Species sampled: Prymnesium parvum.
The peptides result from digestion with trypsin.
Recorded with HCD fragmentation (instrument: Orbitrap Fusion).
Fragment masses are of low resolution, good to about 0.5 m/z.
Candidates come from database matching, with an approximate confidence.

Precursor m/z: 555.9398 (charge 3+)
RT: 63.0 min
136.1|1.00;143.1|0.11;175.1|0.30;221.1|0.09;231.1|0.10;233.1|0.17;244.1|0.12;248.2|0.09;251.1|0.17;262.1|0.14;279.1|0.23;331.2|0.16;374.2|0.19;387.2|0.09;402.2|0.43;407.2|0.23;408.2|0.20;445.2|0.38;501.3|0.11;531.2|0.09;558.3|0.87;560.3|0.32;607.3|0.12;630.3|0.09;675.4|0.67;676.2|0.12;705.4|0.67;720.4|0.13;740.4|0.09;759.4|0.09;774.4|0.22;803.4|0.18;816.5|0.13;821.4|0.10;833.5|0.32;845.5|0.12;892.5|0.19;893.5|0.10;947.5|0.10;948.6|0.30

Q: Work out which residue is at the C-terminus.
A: Arginine (R).

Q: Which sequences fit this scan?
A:
1. KFDESLTAVDDAAQR (firm, 99%)

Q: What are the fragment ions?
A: y1 (175.1) | y3 (374.2) | y4 (445.2) | y5 (560.3) | y6 (675.4) | y7 (774.4) | y8 (845.5) | b5 (607.3) | b6 (720.4) | b7 (821.4) | b8 (892.5) | b7-H2O^2 (402.2) | a2 (248.2) | y6+i (676.2) | b8+i (893.5)

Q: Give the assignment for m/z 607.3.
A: That peak, m/z 607.3, is b5: the first 5 residues (KFDES), charge 1+.

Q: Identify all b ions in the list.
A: b5, b6, b7 and b8.

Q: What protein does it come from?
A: LOV domain-containing protein (AB1Y20_009768, A0AB34K2J2), residues 168 to 182.

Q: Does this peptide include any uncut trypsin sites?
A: Cleavage did not occur after K1; the total is 1.